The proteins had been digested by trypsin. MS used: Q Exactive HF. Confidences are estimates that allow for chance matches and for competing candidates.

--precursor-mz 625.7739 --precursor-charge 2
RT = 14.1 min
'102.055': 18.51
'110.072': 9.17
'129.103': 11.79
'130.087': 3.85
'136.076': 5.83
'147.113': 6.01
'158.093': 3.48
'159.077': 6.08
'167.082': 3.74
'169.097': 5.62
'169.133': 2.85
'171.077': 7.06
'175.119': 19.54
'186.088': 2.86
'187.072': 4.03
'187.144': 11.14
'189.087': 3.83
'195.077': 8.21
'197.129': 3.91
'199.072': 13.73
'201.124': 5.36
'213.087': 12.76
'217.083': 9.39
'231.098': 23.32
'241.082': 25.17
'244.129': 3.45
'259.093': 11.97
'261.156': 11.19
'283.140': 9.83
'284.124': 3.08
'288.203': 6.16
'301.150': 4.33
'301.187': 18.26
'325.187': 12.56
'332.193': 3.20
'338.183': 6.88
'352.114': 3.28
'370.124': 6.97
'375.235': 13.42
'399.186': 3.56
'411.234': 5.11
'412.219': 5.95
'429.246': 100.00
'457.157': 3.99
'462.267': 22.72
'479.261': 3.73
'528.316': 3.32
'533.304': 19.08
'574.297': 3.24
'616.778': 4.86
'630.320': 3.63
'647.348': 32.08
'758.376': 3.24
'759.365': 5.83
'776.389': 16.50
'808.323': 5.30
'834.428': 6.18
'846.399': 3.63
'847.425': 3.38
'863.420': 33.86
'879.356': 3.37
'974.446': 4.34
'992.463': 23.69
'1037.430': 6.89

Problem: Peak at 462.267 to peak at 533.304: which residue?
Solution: The distance between the peaks is 71.037, which fits the residue mass of alanine (A), 71.037.

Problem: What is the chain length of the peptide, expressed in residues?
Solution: It contains 11 residues.

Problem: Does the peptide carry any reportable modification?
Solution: The answer is no.

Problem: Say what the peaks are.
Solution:
* 863.420 = y8
* 647.348 = y6
* 241.082 = b2-H2O
* 992.463 = y9
* 231.098 = a2
* 462.267 = y4
* 175.119 = y1
* 533.304 = y5
* 102.055 = a1
* 776.389 = y7
* 199.072 = int ES-H2O
* 375.235 = y3
* 259.093 = b2
* 217.083 = int ES
* 370.124 = b3-H2O
* 288.203 = y2
* 159.077 = int AS
* 759.365 = y7-NH3
* 201.124 = int SL
* 616.778 = precursor-H2O²⁺
* 974.446 = y9-H2O
* 457.157 = b4-H2O
* 189.087 = int ES-CO
* 630.320 = y6-NH3
* 846.399 = y8-NH3
* 158.093 = y1-NH3
* 758.376 = y7-H2O
* 186.088 = int NA

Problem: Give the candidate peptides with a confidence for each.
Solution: EEESENASSLR
Confidence: 99%

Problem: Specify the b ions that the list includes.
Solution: b2.

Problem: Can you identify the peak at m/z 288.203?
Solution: That's y2 at m/z 288.203, in other words the last 2 residues (LR), charge 1+.

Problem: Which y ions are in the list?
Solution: y1, y2, y3, y4, y5, y6, y7, y8 and y9.

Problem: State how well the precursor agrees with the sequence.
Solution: From the calculated m/z, 625.7784, an error of -7.2 ppm follows.